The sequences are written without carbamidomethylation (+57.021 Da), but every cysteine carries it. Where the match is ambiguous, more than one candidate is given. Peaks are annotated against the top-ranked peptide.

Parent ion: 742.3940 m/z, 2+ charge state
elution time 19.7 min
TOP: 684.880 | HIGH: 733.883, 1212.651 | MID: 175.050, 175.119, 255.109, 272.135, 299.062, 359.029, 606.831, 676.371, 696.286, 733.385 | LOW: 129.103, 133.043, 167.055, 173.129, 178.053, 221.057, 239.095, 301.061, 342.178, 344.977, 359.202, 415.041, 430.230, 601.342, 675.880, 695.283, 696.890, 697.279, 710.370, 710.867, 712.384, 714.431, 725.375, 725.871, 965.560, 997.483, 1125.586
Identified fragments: 175.12 y1 +R; 359.20 y3 +PS; 601.34 y5 +NK; 714.43 y6 +L; 1212.65 y10; 606.83 y10++; 684.88 y11++ +R; 272.14 b2 +DR; 997.48 b8; 1125.59 b9 +K; 342.18 y3-NH3; 675.88 y11-H2O++; 676.37 y11-NH3++; 255.11 b2-NH3; 733.39 p-H2O++; 733.88 p-NH3++; 133.04 imm C(cam)
Assignment: DRPQCILNKPSR - confident
Precursor mass error: +0.6 ppm; Explained intensity: 65%; Bond coverage: 7 of 11; From protein: Snake venom metalloproteinase-disintegrin-like mocarhagin (Q10749); Measured neutral mass: 1482.773 Da; Residues the ladder does not order: P3-I6, P10-S11

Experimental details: The study covers Naja mossambica and Naja nigricincta nigricincta. Sample details: material: venom; extract: unstained SDS-PAGE, in-gel trypsin digestion; method: DDA re-run with precursor exclusion list. Cleaved with trypsin.